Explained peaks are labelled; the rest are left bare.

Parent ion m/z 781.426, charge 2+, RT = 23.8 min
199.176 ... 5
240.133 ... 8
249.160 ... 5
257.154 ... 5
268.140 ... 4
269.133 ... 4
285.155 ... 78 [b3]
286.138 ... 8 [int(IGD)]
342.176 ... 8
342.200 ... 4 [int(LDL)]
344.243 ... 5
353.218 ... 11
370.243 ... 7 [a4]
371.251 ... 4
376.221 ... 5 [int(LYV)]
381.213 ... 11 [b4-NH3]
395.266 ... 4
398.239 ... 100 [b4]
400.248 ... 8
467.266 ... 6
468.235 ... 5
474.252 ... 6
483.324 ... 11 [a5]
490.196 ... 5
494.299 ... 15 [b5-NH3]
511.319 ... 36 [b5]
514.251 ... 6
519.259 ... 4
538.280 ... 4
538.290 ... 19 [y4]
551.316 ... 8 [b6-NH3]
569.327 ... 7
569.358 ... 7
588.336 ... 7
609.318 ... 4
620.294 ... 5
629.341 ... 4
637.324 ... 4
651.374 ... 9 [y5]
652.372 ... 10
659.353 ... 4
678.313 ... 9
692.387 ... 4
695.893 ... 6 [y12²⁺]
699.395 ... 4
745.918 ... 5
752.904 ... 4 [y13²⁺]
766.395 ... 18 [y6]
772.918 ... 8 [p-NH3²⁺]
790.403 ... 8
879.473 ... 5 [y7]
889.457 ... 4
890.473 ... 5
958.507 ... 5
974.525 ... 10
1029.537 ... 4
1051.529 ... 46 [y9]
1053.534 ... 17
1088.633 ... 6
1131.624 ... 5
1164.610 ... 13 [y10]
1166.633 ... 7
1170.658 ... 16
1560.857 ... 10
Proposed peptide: GNLLIGDLDLYVEK
How sure: 99%
Mods: none | Molecular formula: C71H116N16O23 | Monoisotopic mass: 1560.8399 Da | Explained intensity: 59% | Cleavages seen: 9 of 13 | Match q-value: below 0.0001 | Protein match: Protein ERP5 (ERP5, P38819) | Location: 41-54 | Species: Saccharomyces cerevisiae | Precursor neutral mass: 1560.837 Da | Residues the ladder does not order: G6-D7, Y11-K14

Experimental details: Derived from Saccharomyces cerevisiae. Digestion: trypsin. The experiment used timsTOF Pro as its mass spectrometer.